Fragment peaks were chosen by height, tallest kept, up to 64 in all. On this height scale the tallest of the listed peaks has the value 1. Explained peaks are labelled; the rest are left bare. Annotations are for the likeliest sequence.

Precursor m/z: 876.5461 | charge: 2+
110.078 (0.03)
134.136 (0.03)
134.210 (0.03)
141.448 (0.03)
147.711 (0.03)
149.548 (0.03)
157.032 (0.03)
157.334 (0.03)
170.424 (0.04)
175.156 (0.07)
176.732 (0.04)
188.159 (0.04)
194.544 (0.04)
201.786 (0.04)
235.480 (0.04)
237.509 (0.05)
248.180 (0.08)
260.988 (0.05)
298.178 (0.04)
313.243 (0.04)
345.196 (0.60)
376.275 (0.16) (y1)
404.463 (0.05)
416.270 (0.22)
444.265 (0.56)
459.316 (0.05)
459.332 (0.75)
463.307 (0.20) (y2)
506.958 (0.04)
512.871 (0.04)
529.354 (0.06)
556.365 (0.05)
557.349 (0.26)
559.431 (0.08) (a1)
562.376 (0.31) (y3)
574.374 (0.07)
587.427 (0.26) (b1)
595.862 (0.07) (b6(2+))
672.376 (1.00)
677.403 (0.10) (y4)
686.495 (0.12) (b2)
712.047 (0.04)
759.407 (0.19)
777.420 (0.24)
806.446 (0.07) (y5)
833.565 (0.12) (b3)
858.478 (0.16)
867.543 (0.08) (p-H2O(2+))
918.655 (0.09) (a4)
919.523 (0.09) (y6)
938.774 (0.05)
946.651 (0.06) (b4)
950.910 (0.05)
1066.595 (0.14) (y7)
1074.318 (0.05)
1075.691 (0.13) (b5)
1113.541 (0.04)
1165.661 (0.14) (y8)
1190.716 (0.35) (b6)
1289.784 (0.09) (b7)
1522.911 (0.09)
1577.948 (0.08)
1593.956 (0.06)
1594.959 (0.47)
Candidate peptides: {"[+229.1629]-K[+229.1629]VFIEDVSK[+229.1629]": "very high"}
Modified residues: a TMT 6/10/11-plex tag on the N-terminus, a TMT 6/10/11-plex tag on K1 and a TMT 6/10/11-plex tag on K9; Elemental formula: C73[13C]12H141N14[15N]3O21; Calculated mass: 1751.0802 Da; Error: -1.4 ppm; Explained intensity: 30%; Species: Mus musculus; Residues the ladder does not order: none

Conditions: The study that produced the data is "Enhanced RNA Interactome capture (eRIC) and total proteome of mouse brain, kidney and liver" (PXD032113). Sample source (organism): Mus musculus. The proteins were cleaved with trypsin. Run on Orbitrap Fusion Lumos.